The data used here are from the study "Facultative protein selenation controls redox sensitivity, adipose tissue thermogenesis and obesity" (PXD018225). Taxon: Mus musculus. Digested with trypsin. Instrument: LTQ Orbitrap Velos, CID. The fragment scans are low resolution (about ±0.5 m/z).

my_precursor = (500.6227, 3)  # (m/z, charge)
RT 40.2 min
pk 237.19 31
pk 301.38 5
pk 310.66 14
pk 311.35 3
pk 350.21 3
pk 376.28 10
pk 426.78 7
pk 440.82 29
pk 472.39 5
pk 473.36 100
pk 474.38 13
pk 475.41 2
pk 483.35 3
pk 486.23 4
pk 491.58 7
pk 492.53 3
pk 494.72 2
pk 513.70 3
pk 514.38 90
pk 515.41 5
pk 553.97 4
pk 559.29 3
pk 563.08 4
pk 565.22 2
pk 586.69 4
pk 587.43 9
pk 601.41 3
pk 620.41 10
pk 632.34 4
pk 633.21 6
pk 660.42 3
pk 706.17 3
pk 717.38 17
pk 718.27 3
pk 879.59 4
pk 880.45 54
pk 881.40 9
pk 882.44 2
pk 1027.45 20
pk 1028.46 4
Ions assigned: 376.28 (y1) | 473.36 (y2) | 237.19 (y2++) | 620.41 (y3) | 310.66 (y3++) | 559.29 (b3) | 660.42 (b4) | 717.38 (b5) | 880.45 (b6) | 440.82 (b6++) | 1027.45 (b7) | 514.38 (b7++) | 350.21 (b5-H2O++) | 553.97 (b8-H2O++) | 474.38 (y2 13C) | 718.27 (b5 13C) | 881.40 (b6 13C) | 1028.46 (b7 13C)
Call: [+229.1629]-TEVTGYFPK[+229.1629] 99%
Mods: a TMT 6/10/11-plex tag on the N-terminus and a TMT 6/10/11-plex tag on K9
Calculated mass: 1498.8437 Da
Error: +1.7 ppm
Share of listed intensity explained: 82%
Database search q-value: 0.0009
Protein: Lysosomal alpha-glucosidase (Gaa, P70699)
Location: 761-769
Neutral mass: 1498.846 Da